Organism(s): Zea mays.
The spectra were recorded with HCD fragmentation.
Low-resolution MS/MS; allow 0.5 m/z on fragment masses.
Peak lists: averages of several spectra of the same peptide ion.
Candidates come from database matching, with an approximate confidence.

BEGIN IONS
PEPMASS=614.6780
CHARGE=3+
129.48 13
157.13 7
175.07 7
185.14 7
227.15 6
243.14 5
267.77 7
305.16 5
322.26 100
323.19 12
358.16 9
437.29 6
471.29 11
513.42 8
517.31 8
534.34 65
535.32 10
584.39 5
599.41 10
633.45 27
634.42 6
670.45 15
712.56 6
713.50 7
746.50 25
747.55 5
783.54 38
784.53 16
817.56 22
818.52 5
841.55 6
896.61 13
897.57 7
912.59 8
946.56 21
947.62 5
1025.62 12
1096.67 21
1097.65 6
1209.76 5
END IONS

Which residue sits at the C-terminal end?
Arginine, symbol R.

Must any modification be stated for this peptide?
No modifications to list.

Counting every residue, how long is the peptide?
16 residues.

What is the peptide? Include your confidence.
- ALKPEMLIEALVPDFR - secure

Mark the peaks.
y1: 175.07
b2: 185.14
y4++: 267.77
y2-NH3: 305.16
y2: 322.26
y3: 437.29
b9++: 513.42
y4-NH3: 517.31
y4: 534.34
y4 iso1: 535.32
y5: 633.45
y5 iso1: 634.42
b6: 670.45
y6: 746.50
y6 iso1: 747.55
b7: 783.54
b7 iso1: 784.53
y7: 817.56
y7 iso1: 818.52
b8: 896.61
b8 iso1: 897.57
y8: 946.56
y8 iso1: 947.62
b9: 1025.62
b10: 1096.67
b10 iso1: 1097.65
b11: 1209.76

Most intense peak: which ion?
Assignment for m/z 322.26: y2, i.e. the last 2 residues (FR), charge 1+.

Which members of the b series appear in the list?
b2, b6, b7, b8, b9, b10 and b11.

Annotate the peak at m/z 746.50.
That's y6 at m/z 746.50, in other words the last 6 residues (LVPDFR), charge 1+.